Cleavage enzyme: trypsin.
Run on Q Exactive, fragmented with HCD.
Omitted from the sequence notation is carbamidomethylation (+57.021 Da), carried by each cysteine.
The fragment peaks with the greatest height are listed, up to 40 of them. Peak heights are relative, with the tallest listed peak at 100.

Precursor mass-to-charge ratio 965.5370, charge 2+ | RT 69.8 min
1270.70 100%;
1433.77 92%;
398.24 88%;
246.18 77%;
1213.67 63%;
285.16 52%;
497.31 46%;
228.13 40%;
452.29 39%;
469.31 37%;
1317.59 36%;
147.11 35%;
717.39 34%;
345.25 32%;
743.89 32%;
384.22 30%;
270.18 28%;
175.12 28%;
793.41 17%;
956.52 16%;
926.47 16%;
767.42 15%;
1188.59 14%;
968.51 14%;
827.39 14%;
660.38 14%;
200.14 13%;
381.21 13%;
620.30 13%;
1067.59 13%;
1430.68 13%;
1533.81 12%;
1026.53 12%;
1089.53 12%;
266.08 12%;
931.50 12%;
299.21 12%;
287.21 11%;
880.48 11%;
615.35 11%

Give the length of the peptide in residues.
Peptide length = 18 residues.

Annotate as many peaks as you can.
| m/z | ion |
|---|---|
| 147.11 | y1 +K |
| 246.18 | y2 +V |
| 345.25 | y3 +V |
| 931.50 | y8 |
| 1213.67 | y11 +PGK |
| 1270.70 | y12 +G |
| 1433.77 | y13 +Y |
| 880.48 | y16^2 +VQV |
| 270.18 | b3 +LGV |
| 398.24 | b4 +Q |
| 497.31 | b5 +V |
| 660.38 | b6 +Y |
| 717.39 | b7 +G |
| 743.89 | b14^2 |
| 793.41 | b15^2 +V |
| 381.21 | b4-NH3 |
| 469.31 | a5 |
| 956.52 | prec-H2O^2 |
| 200.14 | int VQ-CO |
| 228.13 | int VQ |
| 285.16 | int GVQ |
| 384.22 | int GVQV |

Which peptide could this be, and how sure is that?
LGVQVYGPGKTEQEVVVK - near certain, 99%

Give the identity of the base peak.
The annotation at m/z 1270.70 is y12, which stands for the last 12 residues (GPGKTEQEVVVK), charge 1+.

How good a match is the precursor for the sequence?
Referenced to the computed m/z of 965.5358, the error is +1.2 ppm.

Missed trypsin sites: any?
It contains 1, located after K10.